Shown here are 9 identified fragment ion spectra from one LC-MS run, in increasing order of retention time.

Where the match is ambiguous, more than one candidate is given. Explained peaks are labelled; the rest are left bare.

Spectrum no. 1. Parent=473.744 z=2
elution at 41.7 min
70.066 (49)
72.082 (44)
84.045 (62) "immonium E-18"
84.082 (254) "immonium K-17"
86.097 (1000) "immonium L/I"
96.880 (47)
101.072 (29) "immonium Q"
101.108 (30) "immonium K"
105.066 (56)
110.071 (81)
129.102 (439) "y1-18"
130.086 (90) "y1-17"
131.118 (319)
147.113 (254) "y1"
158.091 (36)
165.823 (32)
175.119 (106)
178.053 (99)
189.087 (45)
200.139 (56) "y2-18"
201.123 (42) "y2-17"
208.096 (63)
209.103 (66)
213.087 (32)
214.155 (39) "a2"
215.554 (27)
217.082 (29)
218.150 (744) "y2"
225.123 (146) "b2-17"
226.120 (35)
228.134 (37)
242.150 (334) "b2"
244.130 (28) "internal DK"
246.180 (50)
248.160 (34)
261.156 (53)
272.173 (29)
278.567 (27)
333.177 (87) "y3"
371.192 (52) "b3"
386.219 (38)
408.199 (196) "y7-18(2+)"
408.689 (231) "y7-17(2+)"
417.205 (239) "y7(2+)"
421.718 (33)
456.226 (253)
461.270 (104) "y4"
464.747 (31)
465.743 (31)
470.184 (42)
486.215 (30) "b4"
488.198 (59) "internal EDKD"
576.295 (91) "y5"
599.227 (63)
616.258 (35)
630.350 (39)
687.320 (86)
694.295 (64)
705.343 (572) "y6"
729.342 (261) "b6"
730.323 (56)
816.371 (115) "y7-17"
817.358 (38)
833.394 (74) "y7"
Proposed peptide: LQEDKDAK [99%]
From protein: RNA polymerase-associated protein RTF1 (RTF1, P53064)
Neutral mass: 945.473 Da

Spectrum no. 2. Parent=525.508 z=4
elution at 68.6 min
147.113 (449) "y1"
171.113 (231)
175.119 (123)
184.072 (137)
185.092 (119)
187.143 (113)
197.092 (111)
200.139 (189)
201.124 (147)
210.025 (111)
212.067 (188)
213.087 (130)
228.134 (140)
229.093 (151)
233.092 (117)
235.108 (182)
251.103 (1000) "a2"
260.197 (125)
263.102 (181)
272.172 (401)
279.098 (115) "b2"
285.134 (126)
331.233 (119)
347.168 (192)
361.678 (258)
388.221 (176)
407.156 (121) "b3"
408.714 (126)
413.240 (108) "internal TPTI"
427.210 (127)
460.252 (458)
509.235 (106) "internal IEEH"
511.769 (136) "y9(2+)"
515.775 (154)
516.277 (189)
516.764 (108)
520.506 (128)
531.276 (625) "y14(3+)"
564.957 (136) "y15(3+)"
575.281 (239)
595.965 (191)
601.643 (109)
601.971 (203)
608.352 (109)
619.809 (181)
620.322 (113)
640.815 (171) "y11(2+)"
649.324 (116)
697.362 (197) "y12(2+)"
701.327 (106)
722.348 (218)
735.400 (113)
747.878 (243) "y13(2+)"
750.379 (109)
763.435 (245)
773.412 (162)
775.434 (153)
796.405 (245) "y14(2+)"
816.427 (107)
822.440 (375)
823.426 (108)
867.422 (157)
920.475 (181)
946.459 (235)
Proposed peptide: DYQTPTIEEHSTHLSNVK [90%]
From protein: RNA-binding protein NAB6 (NAB6, Q03735)
Neutral mass: 2098.003 Da

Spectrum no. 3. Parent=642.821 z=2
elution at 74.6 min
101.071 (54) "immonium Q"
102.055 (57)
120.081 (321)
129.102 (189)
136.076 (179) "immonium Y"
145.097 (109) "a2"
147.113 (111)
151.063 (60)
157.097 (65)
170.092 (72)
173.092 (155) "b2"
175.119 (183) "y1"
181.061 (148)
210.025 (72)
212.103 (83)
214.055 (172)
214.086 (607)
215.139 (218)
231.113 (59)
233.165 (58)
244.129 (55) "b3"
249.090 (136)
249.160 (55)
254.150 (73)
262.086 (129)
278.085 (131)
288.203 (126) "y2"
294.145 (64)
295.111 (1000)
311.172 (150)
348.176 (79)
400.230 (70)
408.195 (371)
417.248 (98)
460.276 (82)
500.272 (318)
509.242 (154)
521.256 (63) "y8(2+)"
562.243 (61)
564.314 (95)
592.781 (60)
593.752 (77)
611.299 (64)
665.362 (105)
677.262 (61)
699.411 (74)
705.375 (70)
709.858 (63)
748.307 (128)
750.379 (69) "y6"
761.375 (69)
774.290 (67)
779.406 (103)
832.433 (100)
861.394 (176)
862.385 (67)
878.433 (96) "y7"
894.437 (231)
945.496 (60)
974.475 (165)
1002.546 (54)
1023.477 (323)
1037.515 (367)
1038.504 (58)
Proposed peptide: TAAYQM(ox)DSLLR [90%]
From protein: Exocyst complex component SEC15 (SEC15, P22224)
Neutral mass: 1283.627 Da

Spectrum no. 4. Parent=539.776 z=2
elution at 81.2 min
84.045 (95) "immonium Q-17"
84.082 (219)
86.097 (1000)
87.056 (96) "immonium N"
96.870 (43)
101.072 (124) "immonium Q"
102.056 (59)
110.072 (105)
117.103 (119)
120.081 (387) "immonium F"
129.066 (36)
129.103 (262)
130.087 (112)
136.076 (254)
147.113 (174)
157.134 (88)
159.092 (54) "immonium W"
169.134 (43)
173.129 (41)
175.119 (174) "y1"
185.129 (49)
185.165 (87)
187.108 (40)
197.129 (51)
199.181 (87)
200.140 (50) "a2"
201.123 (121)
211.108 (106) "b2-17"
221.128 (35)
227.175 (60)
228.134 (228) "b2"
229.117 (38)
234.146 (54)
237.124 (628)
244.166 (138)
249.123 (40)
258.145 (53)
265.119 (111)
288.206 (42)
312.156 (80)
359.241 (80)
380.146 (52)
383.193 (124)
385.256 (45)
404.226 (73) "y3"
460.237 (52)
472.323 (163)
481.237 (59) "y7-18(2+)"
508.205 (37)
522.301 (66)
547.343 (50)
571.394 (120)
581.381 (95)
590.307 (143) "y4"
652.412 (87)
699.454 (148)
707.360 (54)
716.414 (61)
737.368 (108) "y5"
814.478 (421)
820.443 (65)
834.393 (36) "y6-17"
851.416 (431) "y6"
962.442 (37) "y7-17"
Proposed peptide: VQNFWTQR [98%]
From protein: tRNA (34-2'-O)-methyltransferase regulator RTT10 (RTT10, Q08924)
Neutral mass: 1077.537 Da

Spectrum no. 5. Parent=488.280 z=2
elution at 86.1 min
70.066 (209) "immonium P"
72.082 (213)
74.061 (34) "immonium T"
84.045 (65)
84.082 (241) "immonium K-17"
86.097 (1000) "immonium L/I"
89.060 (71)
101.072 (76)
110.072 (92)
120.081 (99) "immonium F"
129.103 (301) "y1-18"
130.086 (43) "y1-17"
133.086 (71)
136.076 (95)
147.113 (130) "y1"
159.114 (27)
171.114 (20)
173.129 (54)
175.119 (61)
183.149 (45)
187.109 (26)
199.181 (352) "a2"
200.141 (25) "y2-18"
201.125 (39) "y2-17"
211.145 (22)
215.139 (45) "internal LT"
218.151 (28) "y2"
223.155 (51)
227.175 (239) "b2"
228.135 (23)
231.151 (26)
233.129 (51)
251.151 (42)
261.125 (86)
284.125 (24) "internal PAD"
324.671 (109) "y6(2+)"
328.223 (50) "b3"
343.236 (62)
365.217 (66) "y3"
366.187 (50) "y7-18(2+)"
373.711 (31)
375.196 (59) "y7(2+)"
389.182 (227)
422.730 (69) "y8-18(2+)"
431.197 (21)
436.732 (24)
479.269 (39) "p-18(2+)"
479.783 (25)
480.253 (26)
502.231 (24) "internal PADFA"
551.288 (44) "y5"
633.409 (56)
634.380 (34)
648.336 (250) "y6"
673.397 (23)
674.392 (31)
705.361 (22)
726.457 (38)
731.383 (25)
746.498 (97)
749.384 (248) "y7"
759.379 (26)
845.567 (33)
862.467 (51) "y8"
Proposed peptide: ILTPADFAK [99%]
From protein: Protein SDA1 (SDA1, P53313)
Neutral mass: 974.545 Da

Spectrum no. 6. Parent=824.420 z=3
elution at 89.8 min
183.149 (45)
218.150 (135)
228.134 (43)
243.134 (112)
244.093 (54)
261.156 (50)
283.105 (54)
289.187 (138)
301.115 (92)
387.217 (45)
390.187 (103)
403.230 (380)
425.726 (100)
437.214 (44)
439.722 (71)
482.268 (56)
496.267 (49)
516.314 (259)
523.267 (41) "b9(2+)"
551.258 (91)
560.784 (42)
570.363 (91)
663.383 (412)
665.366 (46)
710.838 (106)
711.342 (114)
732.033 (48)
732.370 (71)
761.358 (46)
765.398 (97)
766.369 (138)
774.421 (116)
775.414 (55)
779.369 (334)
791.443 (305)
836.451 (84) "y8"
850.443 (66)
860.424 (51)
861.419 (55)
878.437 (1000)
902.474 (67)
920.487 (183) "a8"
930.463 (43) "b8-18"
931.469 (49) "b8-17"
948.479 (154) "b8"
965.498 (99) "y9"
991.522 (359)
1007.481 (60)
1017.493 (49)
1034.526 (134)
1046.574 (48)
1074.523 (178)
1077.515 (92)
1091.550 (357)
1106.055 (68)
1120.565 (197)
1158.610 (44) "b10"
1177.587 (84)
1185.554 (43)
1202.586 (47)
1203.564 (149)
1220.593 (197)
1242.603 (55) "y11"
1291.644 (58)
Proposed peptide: KLNYSVQDPIANYEAPITSGYK [90%]
From protein: Protein BFR2 (BFR2, Q06631)
Neutral mass: 2470.238 Da

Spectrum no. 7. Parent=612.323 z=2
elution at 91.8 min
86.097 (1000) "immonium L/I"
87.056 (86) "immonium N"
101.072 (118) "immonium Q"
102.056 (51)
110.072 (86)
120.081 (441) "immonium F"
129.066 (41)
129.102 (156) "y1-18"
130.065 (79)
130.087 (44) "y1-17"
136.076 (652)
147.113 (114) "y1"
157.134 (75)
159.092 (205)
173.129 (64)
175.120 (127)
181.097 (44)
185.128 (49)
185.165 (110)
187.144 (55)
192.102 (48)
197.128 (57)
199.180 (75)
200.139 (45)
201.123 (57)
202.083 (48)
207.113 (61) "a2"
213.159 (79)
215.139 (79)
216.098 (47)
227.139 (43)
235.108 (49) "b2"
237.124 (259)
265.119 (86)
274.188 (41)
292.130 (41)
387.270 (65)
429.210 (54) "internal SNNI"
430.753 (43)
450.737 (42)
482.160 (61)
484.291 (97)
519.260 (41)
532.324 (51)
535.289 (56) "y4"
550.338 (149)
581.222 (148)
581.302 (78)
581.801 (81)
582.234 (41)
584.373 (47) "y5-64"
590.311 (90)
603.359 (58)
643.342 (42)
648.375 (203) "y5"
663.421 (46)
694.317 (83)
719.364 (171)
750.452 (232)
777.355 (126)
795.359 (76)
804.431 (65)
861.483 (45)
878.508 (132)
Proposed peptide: FSNNILQM(ox)LK [90%]
From protein: Vesicular-fusion protein SEC18 (SEC18, P18759)
Neutral mass: 1222.631 Da
Likely co-fragmented peptide: NHDDVITYQSLYIVR (3+), giving y1 175.120, y2 274.188, y3 387.270, b4 482.160, y4 550.338, y5 663.421, b6 694.317, y6 750.452, b7 795.359, y7 878.508

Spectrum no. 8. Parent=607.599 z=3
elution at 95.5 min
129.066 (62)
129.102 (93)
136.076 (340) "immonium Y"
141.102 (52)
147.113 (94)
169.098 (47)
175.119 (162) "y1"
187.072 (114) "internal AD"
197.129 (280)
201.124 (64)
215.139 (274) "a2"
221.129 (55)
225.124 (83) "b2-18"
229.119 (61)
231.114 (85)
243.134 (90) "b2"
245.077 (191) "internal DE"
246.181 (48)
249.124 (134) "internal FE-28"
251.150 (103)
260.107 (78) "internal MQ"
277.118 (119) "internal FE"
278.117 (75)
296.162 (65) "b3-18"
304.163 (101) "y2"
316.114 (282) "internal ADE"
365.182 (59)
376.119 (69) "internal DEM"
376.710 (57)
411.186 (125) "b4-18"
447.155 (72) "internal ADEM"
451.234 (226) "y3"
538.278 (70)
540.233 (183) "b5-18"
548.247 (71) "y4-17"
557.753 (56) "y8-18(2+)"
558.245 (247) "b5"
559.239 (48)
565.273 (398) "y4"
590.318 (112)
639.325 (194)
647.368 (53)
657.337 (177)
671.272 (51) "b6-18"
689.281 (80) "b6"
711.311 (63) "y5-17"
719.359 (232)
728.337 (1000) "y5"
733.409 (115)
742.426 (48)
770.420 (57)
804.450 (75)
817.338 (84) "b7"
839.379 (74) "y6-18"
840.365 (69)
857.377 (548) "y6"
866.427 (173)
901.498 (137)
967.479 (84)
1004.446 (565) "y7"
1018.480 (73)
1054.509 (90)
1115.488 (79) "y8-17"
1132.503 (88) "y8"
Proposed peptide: EIADEMQFEYNFER [99%]
From protein: 5'-3' exoribonuclease 1 (XRN1, P22147)
Neutral mass: 1819.775 Da

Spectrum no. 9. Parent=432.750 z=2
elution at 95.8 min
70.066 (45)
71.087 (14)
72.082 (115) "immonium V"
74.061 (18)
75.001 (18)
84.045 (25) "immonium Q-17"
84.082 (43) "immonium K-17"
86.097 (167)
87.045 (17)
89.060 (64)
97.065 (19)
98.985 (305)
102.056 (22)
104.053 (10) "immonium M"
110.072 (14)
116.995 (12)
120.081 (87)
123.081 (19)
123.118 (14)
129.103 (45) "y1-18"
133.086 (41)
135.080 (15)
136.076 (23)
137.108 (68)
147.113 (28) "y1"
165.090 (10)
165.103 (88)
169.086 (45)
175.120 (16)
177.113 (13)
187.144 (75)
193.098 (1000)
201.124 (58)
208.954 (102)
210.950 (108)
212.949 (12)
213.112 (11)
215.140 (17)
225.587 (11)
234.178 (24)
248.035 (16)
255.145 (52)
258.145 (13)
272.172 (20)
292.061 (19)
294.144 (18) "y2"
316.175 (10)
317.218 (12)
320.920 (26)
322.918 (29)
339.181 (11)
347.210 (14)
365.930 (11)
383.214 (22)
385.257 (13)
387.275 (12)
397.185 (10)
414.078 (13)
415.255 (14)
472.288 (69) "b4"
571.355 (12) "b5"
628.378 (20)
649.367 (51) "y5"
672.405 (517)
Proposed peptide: SKKQVM(ox)K [90%]
From protein: Pheromone-regulated membrane protein 9 (PRM9, P39551)
Neutral mass: 863.485 Da

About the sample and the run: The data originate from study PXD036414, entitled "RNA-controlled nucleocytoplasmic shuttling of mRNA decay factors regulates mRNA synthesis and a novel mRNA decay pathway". In terms of species, the sample is from Saccharomyces cerevisiae. The study asks how nucleocytoplasmic shuttling of the yeast mRNA decay factor Xrn1, imported by the karyopherin Kap120 through two nuclear localization sequences, controls mRNA synthesis and decay. Proteomics runs profile the interactome of FLAG-tagged Xrn1 purified from yeast. Sample details: treatment: anti-FLAG pull-down (bait Xrn1-FLAG); extract: SDS-PAGE in-gel tryptic digest. Digest: trypsin. The peptide ions were fragmented by HCD; the mass spectrometer was Q Exactive.